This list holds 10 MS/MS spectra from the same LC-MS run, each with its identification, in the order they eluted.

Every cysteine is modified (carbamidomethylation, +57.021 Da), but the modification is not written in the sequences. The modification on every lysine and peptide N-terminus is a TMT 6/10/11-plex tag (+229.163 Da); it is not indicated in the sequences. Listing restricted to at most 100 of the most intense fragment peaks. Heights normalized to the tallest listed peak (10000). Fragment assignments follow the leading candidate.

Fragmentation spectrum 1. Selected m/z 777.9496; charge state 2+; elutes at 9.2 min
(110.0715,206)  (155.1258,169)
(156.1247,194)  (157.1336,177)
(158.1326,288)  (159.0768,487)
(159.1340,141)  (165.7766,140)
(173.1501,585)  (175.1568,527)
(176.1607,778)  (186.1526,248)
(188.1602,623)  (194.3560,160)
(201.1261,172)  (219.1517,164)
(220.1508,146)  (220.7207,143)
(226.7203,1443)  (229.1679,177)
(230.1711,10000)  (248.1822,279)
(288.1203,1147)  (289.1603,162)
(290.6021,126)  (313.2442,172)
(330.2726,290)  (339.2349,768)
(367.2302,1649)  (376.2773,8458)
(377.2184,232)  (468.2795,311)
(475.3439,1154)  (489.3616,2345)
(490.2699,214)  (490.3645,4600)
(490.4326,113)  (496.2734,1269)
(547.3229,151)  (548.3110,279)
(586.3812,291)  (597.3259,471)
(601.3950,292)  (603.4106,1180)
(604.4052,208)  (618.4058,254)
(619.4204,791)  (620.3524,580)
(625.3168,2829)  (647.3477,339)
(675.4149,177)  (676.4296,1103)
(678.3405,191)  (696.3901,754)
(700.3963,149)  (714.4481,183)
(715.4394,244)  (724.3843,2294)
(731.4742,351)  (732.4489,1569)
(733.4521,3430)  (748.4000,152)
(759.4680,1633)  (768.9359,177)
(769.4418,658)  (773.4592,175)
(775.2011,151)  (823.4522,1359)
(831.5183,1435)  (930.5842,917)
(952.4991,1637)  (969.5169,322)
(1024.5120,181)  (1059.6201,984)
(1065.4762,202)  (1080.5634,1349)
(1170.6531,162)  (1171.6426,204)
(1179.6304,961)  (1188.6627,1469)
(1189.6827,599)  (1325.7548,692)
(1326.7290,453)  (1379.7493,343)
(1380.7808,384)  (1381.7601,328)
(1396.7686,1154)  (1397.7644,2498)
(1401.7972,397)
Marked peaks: 110.0715: immonium H, 230.1711: cleaved tag, 339.2349: a1, 367.2302: b1, 376.2773: y1, 468.2795: a2, 475.3439: y2, 496.2734: b2, 586.3812: y3-NH3, 597.3259: a3, 603.4106: y3, 604.4052: y3 isotope, 625.3168: b3, 696.3901: a4, 724.3843: b4, 732.4489: y4, 768.9359: prec-H2O(2+), 769.4418: prec-NH3(2+), 823.4522: b5, 831.5183: y5, 930.5842: y6, 952.4991: b6, 1059.6201: y7, 1080.5634: b7, 1170.6531: y8-H2O, 1171.6426: y8-NH3, 1179.6304: b8, 1188.6627: y8, 1189.6827: y8 isotope
Likeliest peptide: HEEVVEQVK (confidence 90%)
Elemental formula: C63[13C]8H117N15[15N]2O21
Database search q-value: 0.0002
Neutral mass: 1553.885 Da
Order not fixed by the main ion series: none

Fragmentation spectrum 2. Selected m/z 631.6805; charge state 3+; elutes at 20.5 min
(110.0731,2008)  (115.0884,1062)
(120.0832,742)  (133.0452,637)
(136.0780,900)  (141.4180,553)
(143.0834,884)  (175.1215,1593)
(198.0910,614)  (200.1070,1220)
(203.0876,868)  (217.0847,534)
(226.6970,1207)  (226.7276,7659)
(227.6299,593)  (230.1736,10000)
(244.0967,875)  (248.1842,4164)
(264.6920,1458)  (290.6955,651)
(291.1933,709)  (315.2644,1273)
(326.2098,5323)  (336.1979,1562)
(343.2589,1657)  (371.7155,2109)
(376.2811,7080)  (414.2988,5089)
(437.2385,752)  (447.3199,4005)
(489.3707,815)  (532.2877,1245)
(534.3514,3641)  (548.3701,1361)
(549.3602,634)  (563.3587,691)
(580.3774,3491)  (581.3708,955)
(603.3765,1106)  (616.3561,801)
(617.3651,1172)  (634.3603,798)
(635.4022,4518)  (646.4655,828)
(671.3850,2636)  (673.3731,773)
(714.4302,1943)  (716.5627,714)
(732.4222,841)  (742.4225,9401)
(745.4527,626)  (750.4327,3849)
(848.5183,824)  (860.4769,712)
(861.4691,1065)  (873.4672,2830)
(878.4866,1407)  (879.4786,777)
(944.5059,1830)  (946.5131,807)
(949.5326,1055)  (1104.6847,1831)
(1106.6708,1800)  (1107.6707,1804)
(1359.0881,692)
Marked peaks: 115.0884: int AA-CO, 133.0452: immonium C(cam), 143.0834: int AA, 200.1070: int AQ, 203.0876: int AM, 217.0847: int DT, 230.1736: cleaved tag, 244.0967: int QD, 315.2644: a1, 343.2589: b1, 376.2811: y1, 414.2988: b2, 447.3199: y2, 534.3514: y3, 635.4022: y4, 671.3850: b4, 714.4302: a5, 732.4222: y5-H2O, 742.4225: b5, 750.4327: y5, 860.4769: y6-H2O, 861.4691: y6-NH3, 873.4672: b6, 878.4866: y6, 879.4786: y6 isotope, 944.5059: b7, 949.5326: y7
Likeliest peptide: LAPCAMAAQDTSAK (confidence 99%)
Elemental formula: C74[13C]8H139N19[15N]2O25S2
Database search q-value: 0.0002
Source protein: AT5G05960 protein (At5g05960, Q9FI90)
Residues: 41-54
Species: Arabidopsis thaliana
Neutral mass: 1892.020 Da
Order not fixed by the main ion series: P3-C4

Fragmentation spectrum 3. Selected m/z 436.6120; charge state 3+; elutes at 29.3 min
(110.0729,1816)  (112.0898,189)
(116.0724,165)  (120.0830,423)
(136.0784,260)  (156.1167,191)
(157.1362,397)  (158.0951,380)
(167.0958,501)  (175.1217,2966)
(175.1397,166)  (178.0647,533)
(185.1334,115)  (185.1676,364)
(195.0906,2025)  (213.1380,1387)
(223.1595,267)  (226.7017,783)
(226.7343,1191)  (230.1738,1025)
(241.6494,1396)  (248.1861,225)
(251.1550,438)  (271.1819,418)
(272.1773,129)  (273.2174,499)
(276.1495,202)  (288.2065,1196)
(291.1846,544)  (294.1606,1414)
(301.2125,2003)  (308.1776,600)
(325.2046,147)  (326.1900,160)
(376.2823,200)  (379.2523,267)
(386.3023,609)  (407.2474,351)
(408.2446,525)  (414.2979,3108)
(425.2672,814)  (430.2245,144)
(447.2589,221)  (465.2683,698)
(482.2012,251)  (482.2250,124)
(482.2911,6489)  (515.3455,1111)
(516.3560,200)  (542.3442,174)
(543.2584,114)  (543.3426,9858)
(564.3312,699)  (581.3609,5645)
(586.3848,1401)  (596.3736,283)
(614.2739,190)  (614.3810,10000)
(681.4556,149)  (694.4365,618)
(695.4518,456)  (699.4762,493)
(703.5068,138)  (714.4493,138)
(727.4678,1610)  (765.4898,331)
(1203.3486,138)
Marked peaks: 110.0729: immonium H, 112.0898: immonium R-NH3, 157.1362: int AI-CO, 158.0951: y1-NH3, 167.0958: int GH-CO, 175.1217: y1, 185.1334: int AI, 195.0906: int GH, 213.1380: y3(2+), 223.1595: int HL-CO, 230.1738: cleaved tag, 241.6494: y4(2+), 251.1550: int HL, 271.1819: y2-NH3, 273.2174: a1, 288.2065: y2, 291.1846: y5(2+), 294.1606: int VGH, 301.2125: b1, 308.1776: int GHL, 386.3023: a2, 407.2474: int IVGH, 408.2446: y3-NH3, 414.2979: b2, 425.2672: y3, 465.2683: y4-NH3, 482.2911: y4, 515.3455: a3, 516.3560: a3 isotope, 543.3426: b3, 564.3312: y5-NH3, 581.3609: y5, 586.3848: a4, 596.3736: b4-H2O, 614.3810: b4, 699.4762: a5, 727.4678: b5, 765.4898: y7
Likeliest peptide: ALEAIVGHLR (confidence 99%)
Elemental formula: C56[13C]4H103N16[15N]O15
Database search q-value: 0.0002
Neutral mass: 1306.814 Da
Order not fixed by the main ion series: none

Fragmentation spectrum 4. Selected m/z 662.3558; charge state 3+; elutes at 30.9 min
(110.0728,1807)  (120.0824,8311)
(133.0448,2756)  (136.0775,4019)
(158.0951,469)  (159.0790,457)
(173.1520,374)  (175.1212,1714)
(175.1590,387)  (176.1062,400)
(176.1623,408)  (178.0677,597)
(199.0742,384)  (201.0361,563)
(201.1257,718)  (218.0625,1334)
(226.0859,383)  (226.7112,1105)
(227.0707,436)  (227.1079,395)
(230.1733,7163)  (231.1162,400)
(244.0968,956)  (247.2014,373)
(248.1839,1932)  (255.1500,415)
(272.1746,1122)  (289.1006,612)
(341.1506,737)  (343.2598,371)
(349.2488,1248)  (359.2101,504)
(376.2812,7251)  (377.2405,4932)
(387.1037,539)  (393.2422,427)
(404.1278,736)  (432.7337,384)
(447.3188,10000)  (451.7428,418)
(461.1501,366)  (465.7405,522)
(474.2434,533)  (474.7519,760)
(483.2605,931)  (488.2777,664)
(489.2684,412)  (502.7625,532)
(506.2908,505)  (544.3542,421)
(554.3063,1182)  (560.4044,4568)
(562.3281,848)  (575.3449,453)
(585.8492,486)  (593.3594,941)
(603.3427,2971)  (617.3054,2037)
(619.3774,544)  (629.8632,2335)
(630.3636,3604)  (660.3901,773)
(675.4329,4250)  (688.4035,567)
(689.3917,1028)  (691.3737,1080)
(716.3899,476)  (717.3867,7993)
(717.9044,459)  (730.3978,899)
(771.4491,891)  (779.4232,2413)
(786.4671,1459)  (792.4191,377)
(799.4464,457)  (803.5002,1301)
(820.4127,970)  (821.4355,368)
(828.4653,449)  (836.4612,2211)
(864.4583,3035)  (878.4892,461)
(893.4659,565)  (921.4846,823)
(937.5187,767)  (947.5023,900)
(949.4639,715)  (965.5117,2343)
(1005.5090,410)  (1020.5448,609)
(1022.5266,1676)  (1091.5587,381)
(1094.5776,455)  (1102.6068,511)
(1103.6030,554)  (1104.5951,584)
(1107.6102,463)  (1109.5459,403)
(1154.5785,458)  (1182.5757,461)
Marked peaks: 120.0824: immonium F, 133.0448: immonium C(cam), 159.0790: int TG, 218.0625: int GC, 226.0859: int EN-H2O, 227.1079: int PE, 230.1733: cleaved tag, 244.0968: int EN, 289.1006: int CQ, 341.1506: int PEN, 349.2488: a1, 376.2812: y1, 377.2405: b1, 393.2422: y5-H2O(2+), 404.1278: int CQD, 447.3188: y2, 461.1501: int GCQD, 560.4044: y3, 575.3449: a3, 603.3427: b3, 675.4329: y4, 689.3917: a4, 717.3867: b4, 786.4671: y5-NH3, 803.5002: y5, 836.4612: a5, 864.4583: b5, 937.5187: a6, 947.5023: b6-H2O, 965.5117: b6, 1005.5090: b7-NH3, 1020.5448: y7, 1022.5266: b7
Likeliest peptide: FPENFTGCQDLAK (confidence 99%)
Elemental formula: C83[13C]8H139N19[15N]2O26S
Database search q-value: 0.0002
Source protein: Photosystem I reaction center subunit N, chloroplastic (PSAN, P49107)
Residues: 128-140
Species: Arabidopsis thaliana
Neutral mass: 1984.046 Da
Order not fixed by the main ion series: P2-E3

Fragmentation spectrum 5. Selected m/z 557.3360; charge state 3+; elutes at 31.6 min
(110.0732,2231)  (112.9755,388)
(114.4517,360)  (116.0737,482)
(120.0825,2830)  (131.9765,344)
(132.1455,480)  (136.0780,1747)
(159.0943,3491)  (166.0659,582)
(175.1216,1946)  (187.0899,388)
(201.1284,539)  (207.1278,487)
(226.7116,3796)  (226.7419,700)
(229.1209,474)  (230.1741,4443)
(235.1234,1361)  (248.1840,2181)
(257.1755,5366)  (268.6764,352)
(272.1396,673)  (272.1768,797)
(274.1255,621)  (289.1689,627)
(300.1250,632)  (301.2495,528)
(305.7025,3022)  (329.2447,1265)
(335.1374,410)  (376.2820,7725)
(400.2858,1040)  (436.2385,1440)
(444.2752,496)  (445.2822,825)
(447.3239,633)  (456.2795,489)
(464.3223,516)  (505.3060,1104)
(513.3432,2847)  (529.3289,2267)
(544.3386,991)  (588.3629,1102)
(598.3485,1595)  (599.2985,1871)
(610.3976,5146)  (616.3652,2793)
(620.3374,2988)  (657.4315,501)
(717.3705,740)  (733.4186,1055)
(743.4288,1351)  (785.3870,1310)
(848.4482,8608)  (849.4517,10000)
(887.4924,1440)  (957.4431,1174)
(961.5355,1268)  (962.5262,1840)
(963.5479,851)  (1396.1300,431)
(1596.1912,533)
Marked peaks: 110.0732: immonium H, 120.0825: immonium F, 230.1741: cleaved tag, 257.1755: y2(2+), 305.7025: y3(2+), 376.2820: y1, 505.3060: b2, 513.3432: y2, 610.3976: y3, 620.3374: b3, 733.4186: b4, 848.4482: b5, 961.5355: b6
Likeliest peptide: FQDLDLVPHK (confidence 99%)
Elemental formula: C72[13C]8H126N16[15N]2O20
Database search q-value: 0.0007
Source protein: NADH dehydrogenase [ubiquinone] 1 alpha subcomplex subunit 9, mitochondrial (At2g20360, Q9SK66)
Residues: 360-369
Species: Arabidopsis thaliana
Neutral mass: 1668.986 Da
Order not fixed by the main ion series: F1-Q2

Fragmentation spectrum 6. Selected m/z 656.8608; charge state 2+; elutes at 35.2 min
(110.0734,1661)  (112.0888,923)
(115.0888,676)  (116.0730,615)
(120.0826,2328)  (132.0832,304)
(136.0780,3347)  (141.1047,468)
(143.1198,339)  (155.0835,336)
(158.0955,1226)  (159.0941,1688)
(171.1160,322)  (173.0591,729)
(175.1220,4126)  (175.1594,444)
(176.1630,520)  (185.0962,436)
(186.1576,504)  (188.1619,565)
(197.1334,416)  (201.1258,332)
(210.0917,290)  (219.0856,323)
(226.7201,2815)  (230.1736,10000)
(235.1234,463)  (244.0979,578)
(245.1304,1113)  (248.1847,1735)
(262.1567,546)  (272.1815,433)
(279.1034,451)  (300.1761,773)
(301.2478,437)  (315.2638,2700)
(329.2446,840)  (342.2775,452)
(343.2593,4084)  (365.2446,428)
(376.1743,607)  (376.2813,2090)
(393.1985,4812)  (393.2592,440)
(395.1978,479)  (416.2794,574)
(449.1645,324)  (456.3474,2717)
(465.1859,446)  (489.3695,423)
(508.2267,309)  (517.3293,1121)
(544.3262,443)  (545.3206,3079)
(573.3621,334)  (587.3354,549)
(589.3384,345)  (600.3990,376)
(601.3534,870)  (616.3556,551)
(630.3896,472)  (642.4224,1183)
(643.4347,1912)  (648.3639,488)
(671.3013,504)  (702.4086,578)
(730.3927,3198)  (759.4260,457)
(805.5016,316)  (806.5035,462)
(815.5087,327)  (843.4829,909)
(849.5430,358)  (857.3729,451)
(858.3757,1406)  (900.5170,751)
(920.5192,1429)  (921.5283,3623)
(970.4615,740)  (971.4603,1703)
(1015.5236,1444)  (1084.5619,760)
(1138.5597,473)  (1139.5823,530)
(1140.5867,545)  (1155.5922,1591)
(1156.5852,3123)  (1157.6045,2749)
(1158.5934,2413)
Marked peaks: 112.0888: immonium R-NH3, 136.0780: immonium Y, 158.0955: y1-NH3, 159.0941: immonium W, 175.1220: y1, 230.1736: cleaved tag, 245.1304: y2-NH3, 262.1567: y2, 315.2638: a1, 343.2593: b1, 376.1743: y3-NH3, 393.1985: y3, 456.3474: b2, 465.1859: int WYD, 508.2267: y4, 642.4224: b3, 671.3013: y5, 805.5016: b4, 857.3729: y6, 920.5192: b5, 970.4615: y7
Likeliest peptide: ILWYDMSR (confidence 99%)
Elemental formula: C58[13C]4H94N13[15N]O15S
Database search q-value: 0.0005
Neutral mass: 1311.707 Da
Order not fixed by the main ion series: none

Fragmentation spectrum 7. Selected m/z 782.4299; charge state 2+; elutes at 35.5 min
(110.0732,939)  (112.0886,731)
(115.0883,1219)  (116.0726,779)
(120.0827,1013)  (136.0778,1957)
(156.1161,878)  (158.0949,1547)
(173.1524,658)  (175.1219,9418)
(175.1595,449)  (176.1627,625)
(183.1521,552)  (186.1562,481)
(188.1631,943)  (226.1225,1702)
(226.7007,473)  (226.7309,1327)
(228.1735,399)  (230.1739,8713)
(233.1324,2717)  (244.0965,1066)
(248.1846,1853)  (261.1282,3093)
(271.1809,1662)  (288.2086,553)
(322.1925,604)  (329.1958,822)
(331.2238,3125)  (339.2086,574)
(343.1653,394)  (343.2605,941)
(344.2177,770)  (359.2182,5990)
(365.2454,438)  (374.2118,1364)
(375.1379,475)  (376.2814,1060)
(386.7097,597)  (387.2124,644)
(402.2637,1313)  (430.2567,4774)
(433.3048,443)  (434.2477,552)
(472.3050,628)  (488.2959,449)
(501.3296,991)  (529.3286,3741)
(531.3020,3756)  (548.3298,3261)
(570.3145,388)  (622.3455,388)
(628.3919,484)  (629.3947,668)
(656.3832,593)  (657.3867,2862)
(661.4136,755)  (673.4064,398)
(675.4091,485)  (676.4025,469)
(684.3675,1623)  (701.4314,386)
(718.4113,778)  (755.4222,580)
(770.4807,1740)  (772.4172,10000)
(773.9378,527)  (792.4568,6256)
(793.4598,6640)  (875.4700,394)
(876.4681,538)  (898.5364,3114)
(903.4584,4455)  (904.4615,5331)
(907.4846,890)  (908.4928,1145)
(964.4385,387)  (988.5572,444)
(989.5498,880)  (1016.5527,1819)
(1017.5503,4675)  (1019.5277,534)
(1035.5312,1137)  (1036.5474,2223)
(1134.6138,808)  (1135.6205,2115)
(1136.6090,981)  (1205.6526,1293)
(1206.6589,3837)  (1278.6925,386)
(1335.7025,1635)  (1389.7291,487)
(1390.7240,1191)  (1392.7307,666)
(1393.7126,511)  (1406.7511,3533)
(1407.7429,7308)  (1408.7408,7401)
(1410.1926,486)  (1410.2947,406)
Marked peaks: 112.0886: immonium R-NH3, 136.0778: immonium Y, 158.0949: y1-NH3, 175.1219: y1, 230.1739: cleaved tag, 233.1324: int PY-CO, 244.0965: int QD, 261.1282: int PY, 271.1809: y2-NH3, 288.2086: y2, 331.2238: a1, 343.1653: int VQD, 359.2182: b1, 374.2118: int LPY, 375.1379: int QDM, 402.2637: a2, 430.2567: b2, 434.2477: y3-NH3, 501.3296: a3, 529.3286: b3, 531.3020: y4-NH3, 548.3298: y4, 629.3947: a4, 657.3867: b4, 661.4136: y5, 772.4172: b5, 792.4568: y6, 875.4700: a6, 903.4584: b6, 907.4846: y7, 988.5572: a7, 1016.5527: b7, 1134.6138: y9, 1205.6526: y10
Likeliest peptide: EAVQDMLPYLR (confidence 99%)
Elemental formula: C67[13C]4H115N16[15N]O20S
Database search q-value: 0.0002
Neutral mass: 1562.845 Da
Order not fixed by the main ion series: P8-Y9

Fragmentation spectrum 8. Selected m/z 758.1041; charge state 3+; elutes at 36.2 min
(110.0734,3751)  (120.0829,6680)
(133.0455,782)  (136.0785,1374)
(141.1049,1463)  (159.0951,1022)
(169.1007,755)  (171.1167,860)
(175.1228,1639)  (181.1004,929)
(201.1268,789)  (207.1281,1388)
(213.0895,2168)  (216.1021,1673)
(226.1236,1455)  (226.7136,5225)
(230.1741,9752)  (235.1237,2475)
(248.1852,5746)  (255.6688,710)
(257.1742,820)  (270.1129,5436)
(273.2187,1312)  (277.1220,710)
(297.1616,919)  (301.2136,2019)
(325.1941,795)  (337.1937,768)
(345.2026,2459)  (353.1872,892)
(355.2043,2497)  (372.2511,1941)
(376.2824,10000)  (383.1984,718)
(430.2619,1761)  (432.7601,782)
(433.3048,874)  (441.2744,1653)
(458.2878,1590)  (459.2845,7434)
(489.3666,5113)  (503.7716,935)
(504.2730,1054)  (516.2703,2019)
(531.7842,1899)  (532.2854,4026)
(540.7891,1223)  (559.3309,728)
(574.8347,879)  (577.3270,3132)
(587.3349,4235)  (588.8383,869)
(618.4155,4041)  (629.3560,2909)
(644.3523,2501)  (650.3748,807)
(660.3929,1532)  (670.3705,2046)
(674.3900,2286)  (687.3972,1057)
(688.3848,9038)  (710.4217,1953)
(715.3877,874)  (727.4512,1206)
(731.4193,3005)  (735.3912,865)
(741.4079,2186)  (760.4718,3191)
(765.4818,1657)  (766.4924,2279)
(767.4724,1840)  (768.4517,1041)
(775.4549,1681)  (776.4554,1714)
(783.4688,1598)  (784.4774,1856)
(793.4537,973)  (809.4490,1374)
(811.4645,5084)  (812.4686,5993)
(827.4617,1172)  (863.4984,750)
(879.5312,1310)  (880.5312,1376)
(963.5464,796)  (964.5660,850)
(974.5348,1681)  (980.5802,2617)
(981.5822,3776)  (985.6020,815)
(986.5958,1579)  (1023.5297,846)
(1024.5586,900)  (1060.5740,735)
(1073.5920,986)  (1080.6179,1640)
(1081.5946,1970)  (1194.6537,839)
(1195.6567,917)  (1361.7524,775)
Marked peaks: 120.0829: immonium F, 230.1741: cleaved tag, 270.1129: int PDG, 273.2187: a1, 301.2136: b1, 353.1872: int ASPP, 372.2511: b2, 376.2824: y1, 383.1984: int PDGL, 441.2744: b3-H2O, 459.2845: b3, 489.3666: y2, 618.4155: y3, 674.3900: y10-NH3(2+), 710.4217: b6, 731.4193: y11(2+), 765.4818: y4, 783.4688: a7, 793.4537: b7-H2O, 811.4645: b7, 879.5312: y5, 880.5312: y5 isotope, 963.5464: y6-NH3, 964.5660: y6-NH3 isotope, 980.5802: y6, 1023.5297: b9
Likeliest peptide: AASPPGTPDGLVTNFEIK (confidence 99%)
Elemental formula: C97[13C]8H168N22[15N]2O31
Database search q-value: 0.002
Neutral mass: 2271.290 Da
Order not fixed by the main ion series: P4-G6, P8-D9, G10-V12

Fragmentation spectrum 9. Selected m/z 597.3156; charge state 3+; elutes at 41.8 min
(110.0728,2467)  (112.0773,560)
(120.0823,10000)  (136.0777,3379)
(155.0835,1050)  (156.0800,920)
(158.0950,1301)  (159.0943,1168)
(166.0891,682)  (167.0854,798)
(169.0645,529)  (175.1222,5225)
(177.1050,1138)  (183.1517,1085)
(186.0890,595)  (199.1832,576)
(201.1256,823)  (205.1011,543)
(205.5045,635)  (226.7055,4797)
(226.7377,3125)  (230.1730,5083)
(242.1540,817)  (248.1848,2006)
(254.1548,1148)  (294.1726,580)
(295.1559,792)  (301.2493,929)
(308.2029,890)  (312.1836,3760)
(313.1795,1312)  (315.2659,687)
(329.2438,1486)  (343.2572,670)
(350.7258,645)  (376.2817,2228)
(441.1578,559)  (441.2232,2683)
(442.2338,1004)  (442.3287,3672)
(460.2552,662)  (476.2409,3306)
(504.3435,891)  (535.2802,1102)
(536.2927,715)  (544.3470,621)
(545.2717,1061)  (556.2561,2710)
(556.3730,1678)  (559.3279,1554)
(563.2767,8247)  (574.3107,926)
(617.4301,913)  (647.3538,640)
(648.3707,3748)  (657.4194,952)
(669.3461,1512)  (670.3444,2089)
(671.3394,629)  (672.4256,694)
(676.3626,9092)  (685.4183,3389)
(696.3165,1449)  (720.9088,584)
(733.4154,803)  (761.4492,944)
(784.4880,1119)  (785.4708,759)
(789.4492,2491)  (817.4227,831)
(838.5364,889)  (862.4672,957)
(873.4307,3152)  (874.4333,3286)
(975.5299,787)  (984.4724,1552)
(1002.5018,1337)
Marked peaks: 110.0728: immonium H, 120.0823: immonium F, 158.0950: y1-NH3, 175.1222: y1, 177.1050: int GF-CO, 186.0890: int QG, 201.1256: int SL, 205.1011: int GF, 230.1730: cleaved tag, 242.1540: int LQ, 294.1726: y2-H2O, 295.1559: y2-NH3, 312.1836: y2, 441.2232: y3, 442.2338: y3 isotope, 476.2409: b2, 535.2802: a3, 536.2927: a3 isotope, 545.2717: b3-H2O, 556.2561: y4, 563.2767: b3, 648.3707: a4, 669.3461: y5, 676.3626: b4, 761.4492: a5, 789.4492: b5, 873.4307: y7, 874.4333: y7 isotope, 984.4724: y8-NH3
Likeliest peptide: MDSLLQGFLDEHR (confidence 99%)
Elemental formula: C75[13C]4H125N20[15N]O24S
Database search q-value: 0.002
Neutral mass: 1788.925 Da
Order not fixed by the main ion series: M1-D2, G7-F8

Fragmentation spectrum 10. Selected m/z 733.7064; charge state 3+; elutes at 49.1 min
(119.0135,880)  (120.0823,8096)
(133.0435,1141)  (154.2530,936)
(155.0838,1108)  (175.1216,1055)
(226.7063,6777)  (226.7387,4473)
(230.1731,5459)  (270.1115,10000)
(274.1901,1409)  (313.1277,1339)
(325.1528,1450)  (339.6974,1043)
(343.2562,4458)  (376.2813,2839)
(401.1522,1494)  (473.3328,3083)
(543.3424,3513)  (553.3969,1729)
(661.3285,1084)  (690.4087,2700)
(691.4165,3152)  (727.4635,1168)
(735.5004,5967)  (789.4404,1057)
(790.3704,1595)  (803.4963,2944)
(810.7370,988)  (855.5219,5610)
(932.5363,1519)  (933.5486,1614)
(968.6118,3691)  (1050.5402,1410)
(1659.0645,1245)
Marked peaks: 120.0823: immonium F, 133.0435: immonium C(cam), 175.1216: y1, 230.1731: cleaved tag, 274.1901: y2, 343.2562: b1, 543.3424: b3, 661.3285: y5, 690.4087: b4, 790.3704: y6, 803.4963: b5, 932.5363: b6, 933.5486: b6 isotope, 1050.5402: y8
Likeliest peptide: IAEFLECGFIEEEEVR (confidence 99%)
Elemental formula: C95[13C]4H152N21[15N]O32S
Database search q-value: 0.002
Neutral mass: 2198.097 Da
Order not fixed by the main ion series: A2-E3, C7-G8, F9-I10

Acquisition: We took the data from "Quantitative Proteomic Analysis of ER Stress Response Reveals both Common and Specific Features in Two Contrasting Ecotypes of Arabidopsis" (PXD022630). In terms of species, the sample is from Arabidopsis thaliana. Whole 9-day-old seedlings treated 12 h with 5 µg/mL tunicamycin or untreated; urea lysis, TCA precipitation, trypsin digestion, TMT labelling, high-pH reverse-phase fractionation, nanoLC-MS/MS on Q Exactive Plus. Digestion protease: trypsin. Frag. method: HCD.